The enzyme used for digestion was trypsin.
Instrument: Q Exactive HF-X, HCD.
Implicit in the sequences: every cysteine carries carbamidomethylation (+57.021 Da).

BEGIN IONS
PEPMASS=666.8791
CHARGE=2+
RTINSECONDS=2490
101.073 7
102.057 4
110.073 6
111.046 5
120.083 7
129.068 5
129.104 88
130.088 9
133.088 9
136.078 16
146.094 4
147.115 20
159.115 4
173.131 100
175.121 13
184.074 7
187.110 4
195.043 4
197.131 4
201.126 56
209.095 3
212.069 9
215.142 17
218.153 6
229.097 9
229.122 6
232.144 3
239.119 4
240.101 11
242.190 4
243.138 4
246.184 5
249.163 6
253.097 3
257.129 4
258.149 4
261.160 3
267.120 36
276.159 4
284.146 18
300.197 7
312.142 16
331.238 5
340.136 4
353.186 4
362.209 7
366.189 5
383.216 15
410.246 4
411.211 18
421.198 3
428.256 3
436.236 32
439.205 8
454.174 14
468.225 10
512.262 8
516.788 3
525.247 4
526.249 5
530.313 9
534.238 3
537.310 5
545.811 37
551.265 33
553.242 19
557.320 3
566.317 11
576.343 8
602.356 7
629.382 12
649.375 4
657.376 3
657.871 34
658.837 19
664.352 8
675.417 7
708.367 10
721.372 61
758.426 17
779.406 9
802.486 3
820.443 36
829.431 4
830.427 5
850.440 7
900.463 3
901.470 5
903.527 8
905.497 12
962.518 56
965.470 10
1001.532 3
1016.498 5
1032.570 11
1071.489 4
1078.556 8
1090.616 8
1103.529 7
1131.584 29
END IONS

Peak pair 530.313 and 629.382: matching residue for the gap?
A difference of 99.069 is observed; it matches valine (V), residue mass 99.068.

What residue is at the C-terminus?
Arginine, R.

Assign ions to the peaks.
175.121 -> y1, 530.313 -> y4, 629.382 -> y5, 758.426 -> y6, 905.497 -> y7, 962.518 -> y8, 1090.616 -> y9, 545.811 -> y9^2, 602.356 -> y10^2, 243.138 -> b2, 428.256 -> b4, 410.246 -> b4-18, 557.320 -> b5-18, 900.463 -> b8-17, 102.057 -> a1, 215.142 -> a2, 657.871 -> prec-18^2, 101.073 -> imm(Q), 120.083 -> imm(F)

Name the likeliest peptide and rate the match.
ELKGFEVNQLR
Chance of being right: 0.99
Likely co-fragmented peptide: QQLDAAGFEEVK [z=2] - 147.115 -> y1, 246.184 -> y2, 257.129 -> b2, 708.367 -> y6, 779.406 -> y7, 850.440 -> y8, 965.470 -> y9, 1078.556 -> y10